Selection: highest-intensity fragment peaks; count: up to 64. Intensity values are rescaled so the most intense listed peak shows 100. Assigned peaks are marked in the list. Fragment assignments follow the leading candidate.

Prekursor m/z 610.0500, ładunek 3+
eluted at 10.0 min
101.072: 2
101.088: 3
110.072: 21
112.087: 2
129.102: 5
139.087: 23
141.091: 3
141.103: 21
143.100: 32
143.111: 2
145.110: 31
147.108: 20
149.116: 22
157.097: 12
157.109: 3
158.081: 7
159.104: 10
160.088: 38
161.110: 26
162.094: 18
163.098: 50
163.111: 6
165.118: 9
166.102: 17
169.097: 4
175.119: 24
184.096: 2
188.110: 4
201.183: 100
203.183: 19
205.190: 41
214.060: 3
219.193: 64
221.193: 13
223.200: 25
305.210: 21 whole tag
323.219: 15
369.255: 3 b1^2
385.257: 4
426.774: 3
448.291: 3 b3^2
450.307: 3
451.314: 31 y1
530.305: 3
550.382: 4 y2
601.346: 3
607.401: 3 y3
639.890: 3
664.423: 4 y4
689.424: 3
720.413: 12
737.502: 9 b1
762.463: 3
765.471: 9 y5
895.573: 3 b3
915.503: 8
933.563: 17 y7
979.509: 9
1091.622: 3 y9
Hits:
1. (+304.21)-K(+304.21)SAPATGGVK(+304.21) (prob. 90%)
Modified residues: an iTRAQ 8-plex tag on the N-terminus, an iTRAQ 8-plex tag on K1 and an iTRAQ 8-plex tag on K10; Error: -3.5 ppm; Bonds covered: 7 of 9; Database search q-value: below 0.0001

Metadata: In terms of species, the sample is from Acanthochromis polyacanthus. Sample details: material: whole brain; time: juvenile, 5 weeks old; extract: protein, tryptic peptides, SCX fractionated; mixed channels: control and elevated CO2 (short-term, long-term, inter-generational) for sensitive and tolerant parental phenotypes. The protease used was trypsin. The measurements were made on Q Exactive HF.